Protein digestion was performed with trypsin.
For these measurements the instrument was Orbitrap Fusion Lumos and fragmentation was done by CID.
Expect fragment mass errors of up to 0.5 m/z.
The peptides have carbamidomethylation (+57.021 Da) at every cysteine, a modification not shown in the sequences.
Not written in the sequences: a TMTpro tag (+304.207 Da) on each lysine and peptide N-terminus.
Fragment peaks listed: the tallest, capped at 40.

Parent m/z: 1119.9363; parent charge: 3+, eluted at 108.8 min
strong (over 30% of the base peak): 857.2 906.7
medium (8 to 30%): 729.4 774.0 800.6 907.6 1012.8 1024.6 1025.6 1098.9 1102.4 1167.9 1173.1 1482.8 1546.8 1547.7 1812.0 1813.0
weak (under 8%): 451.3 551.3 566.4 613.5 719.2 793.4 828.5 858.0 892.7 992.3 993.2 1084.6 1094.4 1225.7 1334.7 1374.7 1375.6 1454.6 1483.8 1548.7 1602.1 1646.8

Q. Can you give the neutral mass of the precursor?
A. 3356.787 Da = 3 × (m/z − 1.00728).

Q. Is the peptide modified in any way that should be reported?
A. Yes: oxidation on M14.

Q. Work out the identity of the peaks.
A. 451.3 y1, 551.3 b2, 566.4 y2, 613.5 b5^2, 729.4 y3, 774.0 y10^2, 793.4 b4, 800.6 b8^2, 828.5 y4, 857.2 b9^2, 906.7 b10^2, 1012.8 b12^2, 1024.6 y6, 1025.6 y6 iso1, 1094.4 b13^2, 1167.9 b14^2, 1225.7 b5, 1334.7 y8, 1546.8 y10, 1547.7 y10 iso1, 1812.0 b10, 1813.0 b10 iso1

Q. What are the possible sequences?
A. MDLEKPNYIVPDYM[+15.9949]PVVYDK [99%]

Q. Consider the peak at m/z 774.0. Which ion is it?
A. The peak at m/z 774.0 is assigned to y10^2, which represents the last 10 residues (PDYMPVVYDK), charge 2+.